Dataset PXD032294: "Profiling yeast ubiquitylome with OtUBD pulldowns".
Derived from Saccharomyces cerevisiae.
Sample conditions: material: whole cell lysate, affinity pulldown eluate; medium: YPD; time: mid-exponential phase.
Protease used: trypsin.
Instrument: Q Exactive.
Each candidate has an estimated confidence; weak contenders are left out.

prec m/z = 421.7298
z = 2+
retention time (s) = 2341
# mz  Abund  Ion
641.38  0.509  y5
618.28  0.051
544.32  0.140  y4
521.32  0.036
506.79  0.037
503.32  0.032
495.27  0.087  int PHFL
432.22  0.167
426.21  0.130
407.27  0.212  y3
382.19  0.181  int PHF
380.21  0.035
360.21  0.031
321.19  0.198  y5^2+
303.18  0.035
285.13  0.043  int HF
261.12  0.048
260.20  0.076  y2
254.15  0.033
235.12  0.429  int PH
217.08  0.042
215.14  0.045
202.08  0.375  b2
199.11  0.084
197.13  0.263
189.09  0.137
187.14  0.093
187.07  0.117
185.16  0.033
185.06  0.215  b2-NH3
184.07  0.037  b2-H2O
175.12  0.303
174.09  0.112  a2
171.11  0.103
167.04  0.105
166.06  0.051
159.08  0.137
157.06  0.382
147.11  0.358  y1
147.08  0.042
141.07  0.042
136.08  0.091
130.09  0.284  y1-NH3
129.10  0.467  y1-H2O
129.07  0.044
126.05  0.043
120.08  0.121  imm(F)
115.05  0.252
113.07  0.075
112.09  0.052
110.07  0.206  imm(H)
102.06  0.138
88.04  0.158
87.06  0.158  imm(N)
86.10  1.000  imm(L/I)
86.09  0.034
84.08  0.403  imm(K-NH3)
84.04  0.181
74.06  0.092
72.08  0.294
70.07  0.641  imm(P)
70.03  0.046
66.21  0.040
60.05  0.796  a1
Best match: SNPHFLK (0.99)
PTMs: none | Formula: C39H59N11O10 | Calculated mass: 841.4446 Da | Mass error: +0.5 ppm | Cleavages seen: 5 of 6 | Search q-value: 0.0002 | Residues the ladder does not order: S1-N2